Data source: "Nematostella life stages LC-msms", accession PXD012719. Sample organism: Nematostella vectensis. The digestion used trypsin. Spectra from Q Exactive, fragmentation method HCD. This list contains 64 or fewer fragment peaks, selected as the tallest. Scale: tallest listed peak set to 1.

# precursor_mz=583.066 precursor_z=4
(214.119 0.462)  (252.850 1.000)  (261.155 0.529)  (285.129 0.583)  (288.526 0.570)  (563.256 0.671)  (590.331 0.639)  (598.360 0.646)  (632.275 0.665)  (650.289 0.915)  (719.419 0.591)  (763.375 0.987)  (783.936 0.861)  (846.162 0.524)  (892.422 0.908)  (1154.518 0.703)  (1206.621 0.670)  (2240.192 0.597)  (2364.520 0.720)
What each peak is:
598.36  y_11^2
719.42  y_13^2 +LE
783.94  y_14^2 +E
563.26  b_4
650.29  b_5 +S
763.38  b_6 +L
892.42  b_7 +E
632.28  b_5-18
Likeliest peptide: RYNESLELEDAIHTAILTLK (prob. 0.90)
Chemical formula: C103H169N27O34 | Bonds covered: 5 of 19 | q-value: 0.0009 | Taxon: Nematostella vectensis | Observed mass: 2328.235 Da | Stretches of unproven order: R1-E4, L8-E9, D10-K20